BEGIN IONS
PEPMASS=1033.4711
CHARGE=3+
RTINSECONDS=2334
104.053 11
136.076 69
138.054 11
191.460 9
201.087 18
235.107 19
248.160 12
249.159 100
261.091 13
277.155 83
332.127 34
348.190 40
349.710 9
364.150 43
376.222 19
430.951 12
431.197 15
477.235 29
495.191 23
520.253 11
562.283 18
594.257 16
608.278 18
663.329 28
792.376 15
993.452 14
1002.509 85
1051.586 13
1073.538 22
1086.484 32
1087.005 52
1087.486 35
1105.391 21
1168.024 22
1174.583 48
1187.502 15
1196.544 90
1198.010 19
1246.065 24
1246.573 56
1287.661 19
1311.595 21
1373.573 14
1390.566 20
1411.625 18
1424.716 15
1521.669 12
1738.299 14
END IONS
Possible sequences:
#1 IYAEMVGYGETC[Carbamidomethyl]DANHITAPIETGEGATK, probability 99%
PTMs: carbamidomethylation on C12; Precursor error: -3.0 ppm; Matched intensity: 79%; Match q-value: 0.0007; Observed mass: 3097.391 Da; Order taken from the database: I1-Y2, G9-E10, T11-N15, P20-I21, G24-E25, G26-A27, T28-K29
Fragment ions: 104.053 imm M, 136.076 imm Y, 201.087 internal AE, 235.107 internal YA, 248.160 y2, 249.159 a2, 261.091 internal EM, 277.155 b2, 332.127 internal AEM, 348.190 b3, 364.150 internal YAE, 376.222 y4, 431.197 internal AEMV, 477.235 b4, 495.191 internal YAEM, 562.283 y6, 608.278 b5, 663.329 y7, 792.376 y8, 993.452 y19(2+), 1002.509 y10, 1073.538 y11, 1086.484 y21(2+), 1168.024 y22(2+), 1174.583 y12, 1196.544 y23(2+), 1246.065 y24(2+), 1246.573 y24(2+) isotope, 1287.661 y13, 1311.595 y25(2+), 1411.625 y27(2+), 1424.716 y14

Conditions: Proteolysis: trypsin. Fragmentation: HCD; instrument: Q Exactive HF.